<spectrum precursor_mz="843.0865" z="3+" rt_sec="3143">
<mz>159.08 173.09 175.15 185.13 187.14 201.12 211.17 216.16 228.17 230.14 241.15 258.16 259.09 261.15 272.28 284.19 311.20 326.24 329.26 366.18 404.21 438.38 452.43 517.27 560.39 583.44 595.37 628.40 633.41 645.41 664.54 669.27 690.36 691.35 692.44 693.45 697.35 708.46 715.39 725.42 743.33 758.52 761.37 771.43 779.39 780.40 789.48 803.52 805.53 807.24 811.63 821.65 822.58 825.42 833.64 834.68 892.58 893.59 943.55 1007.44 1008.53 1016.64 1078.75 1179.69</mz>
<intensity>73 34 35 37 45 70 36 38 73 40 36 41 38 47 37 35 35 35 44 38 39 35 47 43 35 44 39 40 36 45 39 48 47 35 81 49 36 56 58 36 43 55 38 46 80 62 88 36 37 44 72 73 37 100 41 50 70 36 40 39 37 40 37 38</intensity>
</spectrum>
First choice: EIHQSLLAGEAEELDISGM[Oxidation]NINK [0.99]
Formula: C106H175N29O40S
Theoretical neutral mass: 2526.2272 Da
Error: +4.1 ppm
Intensity explained: 15%
Protein's organism: Trypanosoma brucei
Observed mass: 2526.238 Da
Residues whose order the peaks leave open: E1-S5, L7-E10, A11-L14, D15-I16, G18-I21, N22-K23
Interpreted peaks: y2 (261.15) | b5 (595.37) | y6 (692.44) | b6 (708.46) | y13 2+ (725.42) | y7 (779.39) | y8 or b8 (892.58) | y9 (1007.44)

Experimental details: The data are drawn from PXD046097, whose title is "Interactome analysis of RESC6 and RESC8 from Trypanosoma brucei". Material from Trypanosoma brucei was analysed. Sample conditions: strain: procyclic form 29-13; material: mitochondrial extract; extract: streptavidin pulldown of biotinylated proteins; genotype: parental (no TurboID). Peptides were produced with trypsin as the protease. Spectra were acquired by HCD fragmentation; the instrument was Orbitrap Fusion Lumos. Fragment m/z values are accurate only to about 0.5.